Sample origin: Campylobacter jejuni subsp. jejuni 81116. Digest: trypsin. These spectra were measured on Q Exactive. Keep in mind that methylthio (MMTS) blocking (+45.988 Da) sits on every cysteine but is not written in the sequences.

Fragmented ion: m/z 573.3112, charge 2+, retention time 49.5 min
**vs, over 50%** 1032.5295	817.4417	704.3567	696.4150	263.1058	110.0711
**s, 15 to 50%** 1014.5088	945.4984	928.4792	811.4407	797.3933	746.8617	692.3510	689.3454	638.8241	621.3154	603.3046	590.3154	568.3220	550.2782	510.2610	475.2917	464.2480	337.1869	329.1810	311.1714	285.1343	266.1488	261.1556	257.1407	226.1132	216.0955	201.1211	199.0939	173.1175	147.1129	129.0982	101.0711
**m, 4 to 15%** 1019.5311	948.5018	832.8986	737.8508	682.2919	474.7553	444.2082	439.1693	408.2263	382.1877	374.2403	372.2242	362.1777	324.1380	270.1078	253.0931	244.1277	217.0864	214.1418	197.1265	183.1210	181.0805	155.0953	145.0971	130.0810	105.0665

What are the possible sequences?
ISQLNDTLNK (almost certain)

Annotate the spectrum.
imm(Q) (101.0711), y1 (147.1129), b2 (201.1211), y2-NH3 (244.1277), y2 (261.1556), b3-H2O (311.1714), b3 (329.1810), y3 (374.2403), int. LNDT (444.2082), y8-H2O²⁺ (464.2480), y4 (475.2917), y5 (590.3154), y6 (704.3567), y7 (817.4417), y8-NH3 (928.4792), y8 (945.4984), y9-H2O (1014.5088), y9 (1032.5295)

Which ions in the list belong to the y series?
y1, y2, y3, y4, y5, y6, y7, y8 and y9.

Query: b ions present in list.
b2 and b3.